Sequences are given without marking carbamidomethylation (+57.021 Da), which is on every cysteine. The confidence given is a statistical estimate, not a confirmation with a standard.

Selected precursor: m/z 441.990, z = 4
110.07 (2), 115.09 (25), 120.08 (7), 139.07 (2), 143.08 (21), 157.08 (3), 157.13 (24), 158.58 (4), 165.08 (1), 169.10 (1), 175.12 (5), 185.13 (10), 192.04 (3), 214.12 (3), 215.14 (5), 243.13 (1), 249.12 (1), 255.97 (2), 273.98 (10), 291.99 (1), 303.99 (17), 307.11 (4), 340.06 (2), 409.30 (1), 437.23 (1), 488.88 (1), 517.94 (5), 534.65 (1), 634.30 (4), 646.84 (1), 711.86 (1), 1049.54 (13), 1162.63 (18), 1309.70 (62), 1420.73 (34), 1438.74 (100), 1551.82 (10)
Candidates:
1. AAALEFLNRFEEAKR - 99%
Mods: none | Molecular formula: C79H125N23O23 | Monoisotopic mass: 1763.9319 Da | Intensity explained: 84% | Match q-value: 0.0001 | Protein: Stress-induced-phosphoprotein 1 (STIP1, P31948) | Taxon: Homo sapiens | Observed mass: 1763.931 Da | Order not fixed by the main ion series: N8-K14
Explained peaks: 1438.74 is y11, 1309.70 is y10, 1420.73 is y11-H2O, 115.09 is a2, 157.13 is int(AL-CO), 143.08 is b2, 1162.63 is y9, 1049.54 is y8, 185.13 is int(AL), 1551.82 is y12, 120.08 is F immonium, 215.14 is int(LE-CO), 517.94 is y12+++, 175.12 is y1, 214.12 is b3, 243.13 is int(LE), 646.84 is y10-NH3++

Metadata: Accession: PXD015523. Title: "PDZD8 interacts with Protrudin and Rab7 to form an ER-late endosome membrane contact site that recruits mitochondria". The origin of the sample is Homo sapiens. Digestion: trypsin. Instrument = Q Exactive Plus. These are deconvoluted peaks, so an ion of higher charge, the precursor included, can appear at its 1+ m/z.